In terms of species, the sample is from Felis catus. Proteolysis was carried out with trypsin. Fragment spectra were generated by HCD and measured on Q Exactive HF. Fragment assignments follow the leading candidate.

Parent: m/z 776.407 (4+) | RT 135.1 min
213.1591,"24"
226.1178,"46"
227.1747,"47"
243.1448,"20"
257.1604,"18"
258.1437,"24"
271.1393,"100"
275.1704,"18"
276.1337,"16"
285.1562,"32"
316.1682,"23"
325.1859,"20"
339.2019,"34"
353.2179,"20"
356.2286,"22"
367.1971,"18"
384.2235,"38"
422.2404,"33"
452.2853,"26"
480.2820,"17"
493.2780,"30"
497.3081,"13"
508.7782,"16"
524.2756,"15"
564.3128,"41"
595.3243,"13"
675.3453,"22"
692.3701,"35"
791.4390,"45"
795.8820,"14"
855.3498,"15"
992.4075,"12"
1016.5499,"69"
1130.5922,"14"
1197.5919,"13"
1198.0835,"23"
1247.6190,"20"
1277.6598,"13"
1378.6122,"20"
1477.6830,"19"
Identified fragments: 271.1393 is GNV internal, 1016.5499 is y9, 227.1747 is b2, 226.1178 is PQ internal, 791.4390 is y7, 564.3128 is y5, 384.2235 is LGNV internal, 692.3701 is y6, 422.2404 is y3, 285.1562 is LGN internal, 493.2780 is y4, 258.1437 is y2-NH3, 213.1591 is VL internal, 316.1682 is LVC internal, 675.3453 is y6-NH3, 325.1859 is PQV internal, 257.1604 is y2-H2O, 275.1704 is y2, 480.2820 is b5-NH3, 508.7782 is y9++, 276.1337 is FQ internal, 1130.5922 is y10, 497.3081 is b5, 1277.6598 is y11
Plausible peptides:
* LLGNVLVCVLAHHFGHDFNPQVQAAFQK [90%]
Share of listed intensity explained: 71%; Residues whose order the peaks leave open: G3-V5, L6-D17, P20-Q21, Q27-K28